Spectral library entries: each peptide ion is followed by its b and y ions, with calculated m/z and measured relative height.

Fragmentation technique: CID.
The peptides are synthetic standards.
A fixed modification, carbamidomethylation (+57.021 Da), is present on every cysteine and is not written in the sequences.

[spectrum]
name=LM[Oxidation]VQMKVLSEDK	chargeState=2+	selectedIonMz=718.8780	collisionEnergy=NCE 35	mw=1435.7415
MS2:
261.127 / 249 = b2
262.140 / 344 = y2
360.195 / 202 = b3
374.198 / 37 = b6^2
391.182 / 77 = y3
423.732 / 32 = b7^2
475.255 / 96 = y8^2
478.214 / 398 = y4
488.254 / 79 = b4
539.284 / 70 = y9^2
588.312 / 632 = b10^2
588.818 / 632 = y10^2
591.298 / 488 = y5
619.294 / 385 = b5
645.825 / 302 = b11^2
662.336 / 522 = y11^2
690.367 / 1000 = y6
747.389 / 57 = b6
818.462 / 315 = y7
846.458 / 259 = b7
949.502 / 553 = y8
959.542 / 245 = b8
1046.574 / 134 = b9
1077.561 / 297 = y9
1175.616 / 232 = b10
1176.629 / 592 = y10
1290.643 / 411 = b11

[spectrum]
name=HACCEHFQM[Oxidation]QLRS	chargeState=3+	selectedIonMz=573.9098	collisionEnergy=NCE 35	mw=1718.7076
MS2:
185.071 / 1 = b3^2
209.103 / 207 = b2
252.150 / 1 = y4^2
262.151 / 57 = y2
329.607 / 8 = b5^2
369.134 / 12 = b3
375.235 / 61 = y3
389.697 / 20 = y6^2
398.137 / 380 = b6^2
463.232 / 138 = y7^2
471.671 / 207 = b7^2
503.294 / 98 = y4
529.165 / 128 = b4
531.761 / 159 = y8^2
596.282 / 10 = y9^2
609.218 / 59 = b9^2
650.329 / 167 = y5
658.207 / 157 = b5
673.247 / 82 = b10^2
676.298 / 108 = y10^2
729.789 / 57 = b11^2
756.313 / 982 = y11^2
778.388 / 238 = y6
791.832 / 1000 = y12^2
795.266 / 224 = b6
807.840 / 5 = b12^2
925.456 / 180 = y7
942.335 / 18 = b7
1062.515 / 19 = y8
1070.393 / 7 = b8
1191.557 / 4 = y9
1351.588 / 2 = y10

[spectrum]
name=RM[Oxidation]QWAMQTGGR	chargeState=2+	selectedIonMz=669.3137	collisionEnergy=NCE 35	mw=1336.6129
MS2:
232.140 / 73 = y2
289.162 / 213 = y3
325.158 / 73 = y6^2
345.163 / 136 = b5^2
390.210 / 297 = y4
410.683 / 156 = b6^2
432.202 / 155 = b3
453.716 / 59 = y8^2
517.745 / 136 = y9^2
518.268 / 298 = y5
553.747 / 233 = b9^2
582.258 / 412 = b10^2
649.309 / 797 = y6
689.319 / 316 = b5
720.346 / 139 = y7
820.359 / 554 = b6
906.425 / 390 = y8
948.418 / 641 = b7
1034.484 / 370 = y9
1049.466 / 475 = b8
1106.487 / 80 = b9
1163.508 / 1000 = b10
1181.519 / 587 = y10

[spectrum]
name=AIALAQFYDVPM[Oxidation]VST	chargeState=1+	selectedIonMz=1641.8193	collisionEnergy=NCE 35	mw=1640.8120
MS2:
550.254 / 37 = y5
568.345 / 8 = b6
649.323 / 29 = y6
715.414 / 19 = b7
764.349 / 4 = y7
878.477 / 64 = b8
927.413 / 24 = y8
993.504 / 109 = b9
1074.481 / 147 = y9
1092.572 / 1000 = b10
1189.625 / 9 = b11
1202.540 / 15 = y10
1273.577 / 11 = y11
1336.661 / 40 = b12
1386.661 / 8 = y12
1435.729 / 341 = b13
1457.698 / 11 = y13
1522.761 / 148 = b14
1570.782 / 1 = y14

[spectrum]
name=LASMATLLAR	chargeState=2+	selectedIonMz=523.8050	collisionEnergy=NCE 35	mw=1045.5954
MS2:
175.119 / 73 = y1
185.128 / 206 = b2
246.156 / 282 = y2
272.160 / 131 = b3
287.190 / 9 = y5^2
359.240 / 317 = y3
388.228 / 19 = y7^2
403.201 / 75 = b4
431.744 / 180 = y8^2
467.263 / 56 = y9^2
472.324 / 250 = y4
474.238 / 219 = b5
573.372 / 577 = y5
575.286 / 79 = b6
644.409 / 603 = y6
688.370 / 144 = b7
775.449 / 170 = y7
801.454 / 221 = b8
862.482 / 1000 = y8
872.491 / 80 = b9
933.519 / 63 = y9

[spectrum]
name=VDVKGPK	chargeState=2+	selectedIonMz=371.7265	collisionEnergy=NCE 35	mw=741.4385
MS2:
147.113 / 157 = y1
215.103 / 401 = b2
215.145 / 401 = y4^2
244.166 / 46 = y2
250.147 / 16 = b5^2
264.679 / 424 = y5^2
301.187 / 259 = y3
314.171 / 92 = b3
322.192 / 236 = y6^2
429.282 / 199 = y4
442.266 / 30 = b4
499.287 / 69 = b5
528.350 / 1000 = y5
596.340 / 108 = b6
643.377 / 329 = y6

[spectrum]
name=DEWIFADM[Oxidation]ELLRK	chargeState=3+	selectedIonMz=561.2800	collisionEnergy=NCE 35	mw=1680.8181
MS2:
245.077 / 100 = b2
265.195 / 1 = y4^2
303.214 / 7 = y2
403.234 / 10 = y6^2
416.298 / 4 = y3
431.156 / 84 = b3
460.747 / 9 = y7^2
496.266 / 46 = y8^2
529.382 / 17 = y4
544.240 / 74 = b4
569.800 / 116 = y9^2
626.342 / 398 = y10^2
658.425 / 4 = y5
691.309 / 6 = b5
719.382 / 1000 = y11^2
762.346 / 3 = b6
768.364 / 2 = b12^2
805.460 / 4 = y6
877.373 / 3 = b7
920.487 / 3 = y7
991.524 / 1 = y8
1024.408 / 1 = b8
1138.593 / 1 = y9
1266.535 / 1 = b10
1379.619 / 1 = b11

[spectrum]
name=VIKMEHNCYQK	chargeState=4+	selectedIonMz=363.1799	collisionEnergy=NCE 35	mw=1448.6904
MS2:
138.089 / 1 = y2^2
147.113 / 12 = y1
171.131 / 3 = b3^2
213.160 / 21 = b2
219.621 / 4 = y3^2
246.804 / 3 = b6^3
275.171 / 18 = y2
284.818 / 6 = b7^3
299.636 / 9 = y4^2
301.173 / 17 = b5^2
326.808 / 5 = y7^3
338.162 / 26 = b8^3
341.255 / 24 = b3
356.658 / 125 = y5^2
369.702 / 12 = b6^2
392.516 / 4 = b9^3
413.187 / 187 = y9^3
425.187 / 11 = y6^2
426.723 / 27 = b7^2
438.235 / 43 = y3
450.881 / 1000 = y10^3
472.295 / 7 = b4
489.709 / 8 = y7^2
506.739 / 35 = b8^2
555.229 / 76 = y8^2
588.270 / 20 = b9^2
598.265 / 11 = y4
601.338 / 1 = b5
619.276 / 11 = y9^2
675.818 / 1 = y10^2
712.308 / 6 = y5
738.397 / 1 = b6
849.367 / 1 = y6

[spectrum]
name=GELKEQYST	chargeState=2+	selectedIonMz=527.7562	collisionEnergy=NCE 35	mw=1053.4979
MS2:
187.071 / 176 = b2
207.098 / 281 = y2
279.150 / 1 = b5^2
300.155 / 153 = b3
343.179 / 15 = b6^2
370.161 / 213 = y3
378.182 / 3 = y6^2
424.711 / 97 = b7^2
428.250 / 108 = b4
434.724 / 149 = y7^2
468.227 / 913 = b8^2
498.219 / 82 = y4
499.245 / 79 = y8^2
557.293 / 73 = b5
627.262 / 117 = y5
685.352 / 449 = b6
755.357 / 386 = y6
848.415 / 1000 = b7
868.441 / 411 = y7
935.447 / 356 = b8
997.484 / 1 = y8

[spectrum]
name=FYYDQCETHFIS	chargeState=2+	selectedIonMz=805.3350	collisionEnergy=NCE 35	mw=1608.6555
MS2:
311.139 / 84 = b2
366.202 / 4 = y3
367.179 / 5 = y6^2
447.195 / 1 = y7^2
474.202 / 36 = b3
503.261 / 27 = y4
511.224 / 3 = y8^2
568.737 / 5 = y9^2
589.229 / 84 = b4
604.309 / 34 = y5
622.737 / 116 = b9^2
650.269 / 53 = y10^2
696.272 / 534 = b10^2
717.288 / 46 = b5
731.801 / 15 = y11^2
733.352 / 30 = y6
752.814 / 1000 = b11^2
877.319 / 22 = b6
893.382 / 83 = y7
1006.361 / 30 = b7
1021.441 / 50 = y8
1107.409 / 20 = b8
1136.468 / 94 = y9
1244.468 / 48 = b9
1299.531 / 131 = y10
1391.536 / 99 = b10
1462.594 / 3 = y11
1504.620 / 4 = b11

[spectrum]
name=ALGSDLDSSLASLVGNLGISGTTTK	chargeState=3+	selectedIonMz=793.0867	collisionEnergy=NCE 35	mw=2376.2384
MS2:
242.150 / 23 = b3
248.160 / 5 = y2
329.182 / 52 = b4
349.208 / 6 = y3
382.711 / 1 = y8^2
439.253 / 5 = y9^2
444.209 / 94 = b5
450.256 / 7 = y4
496.275 / 15 = y10^2
507.277 / 96 = y5
524.785 / 18 = y11^2
557.293 / 132 = b6
594.309 / 115 = y6
672.320 / 116 = b7
674.378 / 15 = y14^2
707.393 / 77 = y7
709.896 / 15 = y15^2
759.352 / 63 = b8
764.415 / 319 = y8
766.438 / 103 = y16^2
846.384 / 38 = b9
877.499 / 46 = y9
910.984 / 48 = y19^2
959.468 / 92 = b10
967.526 / 114 = y20^2
991.542 / 40 = y10
1025.039 / 96 = y21^2
1030.505 / 241 = b11
1048.563 / 149 = y11
1068.555 / 136 = y22^2
1097.066 / 1000 = y23^2
1117.537 / 58 = b12
1147.632 / 47 = y12
1153.608 / 4 = y24^2
1230.621 / 91 = b13
1260.716 / 2 = y13
1329.690 / 77 = b14
1347.748 / 4 = y14
1386.711 / 24 = b15
1418.785 / 7 = y15
1500.754 / 8 = b16
1613.838 / 6 = b17
1670.859 / 14 = b18
1870.976 / 1 = b20
1927.997 / 2 = b21